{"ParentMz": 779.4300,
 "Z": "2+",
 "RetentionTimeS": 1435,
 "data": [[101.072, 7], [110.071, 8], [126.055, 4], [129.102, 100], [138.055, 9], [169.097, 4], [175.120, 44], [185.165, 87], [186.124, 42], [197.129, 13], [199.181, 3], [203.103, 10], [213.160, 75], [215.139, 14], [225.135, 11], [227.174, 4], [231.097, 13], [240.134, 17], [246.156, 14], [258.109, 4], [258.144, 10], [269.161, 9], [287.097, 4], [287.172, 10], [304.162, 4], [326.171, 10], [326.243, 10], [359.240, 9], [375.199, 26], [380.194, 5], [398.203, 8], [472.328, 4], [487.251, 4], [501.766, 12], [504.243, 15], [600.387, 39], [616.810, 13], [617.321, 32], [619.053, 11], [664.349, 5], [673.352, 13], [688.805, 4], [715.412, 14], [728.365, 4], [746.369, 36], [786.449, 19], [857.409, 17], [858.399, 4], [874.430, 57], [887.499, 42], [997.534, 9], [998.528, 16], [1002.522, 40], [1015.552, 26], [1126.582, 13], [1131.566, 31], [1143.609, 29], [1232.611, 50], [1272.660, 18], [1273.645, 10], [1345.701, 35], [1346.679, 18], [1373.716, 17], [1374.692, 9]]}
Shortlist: {"VILTEKQELEAER": "99%"}
Explained intensity: 56%
Cleavages seen: 11 of 12
Protein: Dynein axonemal heavy chain 8 (DNAH8, Q96JB1)
Precursor neutral mass: 1556.845 Da
Fragment matches: 101.072 -> Imm-Q | 175.120 -> y1 | 185.165 -> a2 | 197.129 -> internal LT-H2O | 199.181 -> internal IL-CO | 203.103 -> internal TE-CO | 213.160 -> b2 | 215.139 -> internal LT | 227.174 -> internal IL | 231.097 -> internal TE | 240.134 -> internal EK-H2O | 258.109 -> internal QE | 258.144 -> internal EK | 304.162 -> y2 | 326.243 -> b3 | 375.199 -> y3 | 487.251 -> internal TEKQ | 501.766 -> y8^2+ | 504.243 -> y4 | 616.810 -> y10^2+ | 617.321 -> y5 | 664.349 -> y11-H2O^2+ | 673.352 -> y11^2+ | 728.365 -> y6-H2O | 746.369 -> y6 | 857.409 -> y7-NH3 | 874.430 -> y7 | 1002.522 -> y8 | 1131.566 -> y9 | 1232.611 -> y10 | 1345.701 -> y11

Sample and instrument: Sample source (organism): Homo sapiens. Sample conditions: material: ejaculated spermatozoa. The protease used was trypsin. Fragmentation was carried out by HCD.